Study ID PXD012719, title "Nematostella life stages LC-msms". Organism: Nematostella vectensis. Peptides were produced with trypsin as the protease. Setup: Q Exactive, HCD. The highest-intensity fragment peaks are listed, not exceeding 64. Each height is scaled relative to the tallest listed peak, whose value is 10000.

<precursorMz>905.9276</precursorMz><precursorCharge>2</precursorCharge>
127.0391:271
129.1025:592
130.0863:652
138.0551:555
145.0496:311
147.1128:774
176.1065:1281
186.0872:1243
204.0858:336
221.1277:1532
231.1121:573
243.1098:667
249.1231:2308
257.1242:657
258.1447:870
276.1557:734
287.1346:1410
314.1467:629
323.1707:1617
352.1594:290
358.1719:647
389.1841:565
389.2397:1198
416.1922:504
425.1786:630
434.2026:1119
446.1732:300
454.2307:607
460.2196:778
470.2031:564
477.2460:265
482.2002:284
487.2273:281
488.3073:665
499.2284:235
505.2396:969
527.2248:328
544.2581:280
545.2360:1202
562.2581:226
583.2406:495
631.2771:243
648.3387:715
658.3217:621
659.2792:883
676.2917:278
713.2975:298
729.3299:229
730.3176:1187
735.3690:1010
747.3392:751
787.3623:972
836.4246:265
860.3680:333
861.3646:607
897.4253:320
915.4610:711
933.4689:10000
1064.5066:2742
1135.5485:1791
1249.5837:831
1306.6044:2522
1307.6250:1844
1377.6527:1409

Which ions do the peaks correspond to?
129.1025 y1-H2O; 130.0863 y1-NH3; 147.1128 y1; 186.0872 internal GQ; 221.1277 a2; 231.1121 b2-H2O; 243.1098 internal AGN; 249.1231 b2; 257.1242 internal GQA; 258.1447 y2-H2O; 276.1557 y2; 287.1346 internal TGQ; 314.1467 internal GQAG; 358.1719 internal TGQA; 389.2397 y3; 416.1922 b4-H2O; 434.2026 b4; 446.1732 internal PTSC(+57.02); 460.2196 internal SC(+57.02)VL; 477.2460 a5; 487.2273 b5-H2O; 488.3073 y4; 505.2396 b5; 544.2581 b6-H2O; 545.2360 b6-NH3; 562.2581 b6; 648.3387 y5; 658.3217 internal PTSC(+57.02)VL; 659.2792 b7-NH3; 729.3299 b8-H2O; 730.3176 b8-NH3; 735.3690 y6; 747.3392 b8; 836.4246 y7; 860.3680 b9-H2O; 861.3646 b9-NH3; 915.4610 y8-H2O; 933.4689 y8; 1064.5066 y9; 1135.5485 y10; 1249.5837 y11; 1306.6044 y12; 1377.6527 y13

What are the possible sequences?
FTGQAGNAMPTSC(+57.02)VLEK
Probability correct: 99%
Lower-ranked matches: none close

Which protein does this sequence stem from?
UMOD/GP2/OIT3-like D8C domain-containing protein (NEMVEDRAFT_v1g239785, A7RPI3), residues 83 to 99 (not unique: other genes encoding it, 2).

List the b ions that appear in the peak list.
b2, b4, b5, b6 and b8.